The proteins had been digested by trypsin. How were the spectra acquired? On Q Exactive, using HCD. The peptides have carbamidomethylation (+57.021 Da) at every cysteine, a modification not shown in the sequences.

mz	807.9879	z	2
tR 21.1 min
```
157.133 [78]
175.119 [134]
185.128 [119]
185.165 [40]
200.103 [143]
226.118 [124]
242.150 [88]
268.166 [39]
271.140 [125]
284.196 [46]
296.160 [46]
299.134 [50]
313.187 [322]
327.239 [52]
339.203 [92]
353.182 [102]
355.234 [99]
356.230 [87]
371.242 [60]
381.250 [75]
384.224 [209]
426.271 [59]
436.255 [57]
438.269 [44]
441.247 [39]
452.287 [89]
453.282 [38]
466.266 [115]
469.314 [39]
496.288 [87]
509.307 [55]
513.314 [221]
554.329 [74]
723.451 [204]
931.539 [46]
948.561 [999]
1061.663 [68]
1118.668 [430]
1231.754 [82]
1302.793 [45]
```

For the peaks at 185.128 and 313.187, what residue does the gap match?
A residue mass of 128.059, that of glutamine (Q), matches the observed gap of 128.059.

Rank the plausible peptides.
LAQAIGLPQPLPLQR [high]

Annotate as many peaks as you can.
175.119 y1 | 513.314 y4 | 723.451 y6 | 948.561 y8 | 1118.668 y10 | 1231.754 y11 | 1302.793 y12 | 185.128 b2 | 313.187 b3 | 384.224 b4 | 554.329 b6 | 496.288 y4-NH3 | 931.539 y8-NH3 | 466.266 y8-NH3(2+) | 296.160 b3-NH3 | 157.133 a2 | 356.230 a4 | 200.103 internal AQ | 226.118 internal PQ | 242.150 internal LQ | 268.166 internal GLP | 271.140 internal AQA | 284.196 internal IGL | 339.203 internal LPQ | 355.234 internal AIGL | 381.250 internal IGLP | 436.255 internal LPQP | 452.287 internal LPLQ